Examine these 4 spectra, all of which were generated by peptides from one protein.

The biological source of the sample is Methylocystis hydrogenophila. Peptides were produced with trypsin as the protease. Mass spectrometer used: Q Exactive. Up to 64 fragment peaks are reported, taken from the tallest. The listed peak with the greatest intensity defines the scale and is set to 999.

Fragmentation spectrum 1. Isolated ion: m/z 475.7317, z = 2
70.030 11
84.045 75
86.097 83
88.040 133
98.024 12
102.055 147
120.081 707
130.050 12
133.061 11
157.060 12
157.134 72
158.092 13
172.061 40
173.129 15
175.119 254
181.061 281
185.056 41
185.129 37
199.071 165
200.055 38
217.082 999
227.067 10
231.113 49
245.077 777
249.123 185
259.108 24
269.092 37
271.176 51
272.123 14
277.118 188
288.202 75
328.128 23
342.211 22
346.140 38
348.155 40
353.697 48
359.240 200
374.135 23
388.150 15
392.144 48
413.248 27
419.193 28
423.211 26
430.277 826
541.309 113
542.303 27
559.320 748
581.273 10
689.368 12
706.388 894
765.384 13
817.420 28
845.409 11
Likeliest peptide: DEFEAAIR 99%
Fragment matches: 84.05: imm(E-H2O) | 86.10: imm(L/I) | 88.04: a1 | 102.06: imm(E) | 120.08: imm(F) | 157.13: AI-CO internal | 158.09: y1-NH3 | 175.12: y1 | 185.13: AI internal | 217.08: a2 | 227.07: b2-H2O | 245.08: b2 | 249.12: EF-CO internal | 259.11: EF-H2O internal | 271.18: y2-NH3 | 272.12: EAA internal | 277.12: EF internal | 288.20: y2 | 342.21: y3-NH3 | 348.16: FEA internal | 353.70: y6(2+) | 359.24: y3 | 374.14: b3-H2O | 392.14: b3 | 413.25: y4-NH3 | 419.19: FEAA internal | 430.28: y4 | 541.31: y5-H2O | 559.32: y5 | 689.37: y6-NH3 | 706.39: y6 | 817.42: y7-H2O

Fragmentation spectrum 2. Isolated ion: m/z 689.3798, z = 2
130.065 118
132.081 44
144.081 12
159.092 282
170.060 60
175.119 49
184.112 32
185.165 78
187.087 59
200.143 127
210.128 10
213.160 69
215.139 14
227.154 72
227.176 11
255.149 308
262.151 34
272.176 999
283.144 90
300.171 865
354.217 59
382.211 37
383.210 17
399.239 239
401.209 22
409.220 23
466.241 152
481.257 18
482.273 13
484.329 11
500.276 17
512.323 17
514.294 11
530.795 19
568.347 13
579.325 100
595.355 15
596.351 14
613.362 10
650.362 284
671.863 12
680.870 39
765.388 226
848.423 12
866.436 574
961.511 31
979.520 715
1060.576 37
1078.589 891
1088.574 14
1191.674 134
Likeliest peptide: WLVLTDALGFSR 99%
Fragment matches: 159.09: imm(W) | 175.12: y1 | 185.17: LV-CO internal | 213.16: LV internal | 215.14: LT internal | 262.15: y2 | 272.18: a2 | 300.17: b2 | 399.24: b3 | 409.22: y3 | 466.24: y4 | 481.26: y9-H2O(2+) | 484.33: a4 | 512.32: b4 | 530.80: y10-H2O(2+) | 579.33: y5 | 595.36: b5-H2O | 650.36: y6 | 680.87: parent-NH3(2+) | 765.39: y7 | 848.42: y8-H2O | 866.44: y8 | 961.51: y9-H2O | 979.52: y9 | 1060.58: y10-H2O | 1078.59: y10 | 1191.67: y11

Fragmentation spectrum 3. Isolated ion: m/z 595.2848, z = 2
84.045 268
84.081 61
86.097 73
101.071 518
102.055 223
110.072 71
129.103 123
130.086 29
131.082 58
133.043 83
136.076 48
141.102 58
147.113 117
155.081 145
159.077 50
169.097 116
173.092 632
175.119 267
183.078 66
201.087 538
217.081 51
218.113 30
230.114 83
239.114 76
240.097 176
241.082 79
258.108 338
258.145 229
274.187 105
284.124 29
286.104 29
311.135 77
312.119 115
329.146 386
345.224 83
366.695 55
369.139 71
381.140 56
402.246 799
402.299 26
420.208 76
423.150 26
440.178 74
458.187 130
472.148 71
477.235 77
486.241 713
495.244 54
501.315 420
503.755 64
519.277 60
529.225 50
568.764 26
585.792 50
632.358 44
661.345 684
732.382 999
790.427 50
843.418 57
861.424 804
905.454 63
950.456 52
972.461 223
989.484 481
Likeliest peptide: AEQEAC[Carbamidomethyl]VGAVR 99%
Fragment matches: 84.05: imm(E-H2O) | 101.07: imm(Q) | 102.06: imm(E) | 133.04: imm(C(cam)) | 173.09: a2 | 175.12: y1 | 183.08: b2-H2O | 201.09: b2 | 230.11: EQ-CO internal | 240.10: EQ-H2O internal | 258.11: EQ internal | 274.19: y2 | 311.14: b3-H2O | 312.12: b3-NH3 | 329.15: b3 | 345.22: y3 | 366.70: y7(2+) | 402.25: y4 | 440.18: b4-H2O | 458.19: b4 | 486.24: y9-H2O(2+) | 495.24: y9(2+) | 501.32: y5 | 529.23: b5 | 661.35: y6 | 732.38: y7 | 843.42: y8-H2O | 861.42: y8 | 972.46: y9-NH3 | 989.48: y9

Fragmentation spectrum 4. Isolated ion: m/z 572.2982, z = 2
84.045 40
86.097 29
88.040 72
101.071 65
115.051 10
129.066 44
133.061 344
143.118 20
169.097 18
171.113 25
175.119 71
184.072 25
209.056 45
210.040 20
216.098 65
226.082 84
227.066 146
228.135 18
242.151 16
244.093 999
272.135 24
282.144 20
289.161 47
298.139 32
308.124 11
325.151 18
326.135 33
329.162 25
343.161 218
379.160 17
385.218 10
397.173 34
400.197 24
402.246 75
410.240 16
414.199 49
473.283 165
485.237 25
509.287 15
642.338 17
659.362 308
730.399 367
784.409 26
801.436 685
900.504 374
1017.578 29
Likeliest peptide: DQVAAWALNR 99%
Fragment matches: 84.05: imm(Q-NH3) | 86.10: imm(L/I) | 88.04: a1 | 101.07: imm(Q) | 143.12: VA-CO internal | 171.11: VA internal | 175.12: y1 | 216.10: a2 | 226.08: b2-H2O | 227.07: b2-NH3 | 228.14: QV internal | 242.15: VAA internal | 244.09: b2 | 272.14: y2-NH3 | 289.16: y2 | 325.15: b3-H2O | 326.14: b3-NH3 | 329.16: AAW internal | 343.16: b3 | 385.22: y3-NH3 | 397.17: b4-NH3 | 400.20: AAWA internal | 402.25: y3 | 414.20: b4 | 473.28: y4 | 485.24: b5 | 642.34: y5-NH3 | 659.36: y5 | 730.40: y6 | 784.41: y7-NH3 | 801.44: y7 | 900.50: y8

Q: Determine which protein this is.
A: Pyrroloquinoline-quinone synthase (pqqC, A0ABX6EKJ2, Methylocystis rosea).

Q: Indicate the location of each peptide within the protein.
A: DEFEAAIR (18-25), DQVAAWALNR (50-59), WLVLTDALGFSR (106-117), AEQEACVGAVR (211-221).

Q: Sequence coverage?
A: 41 of the 256 residues, or 16%.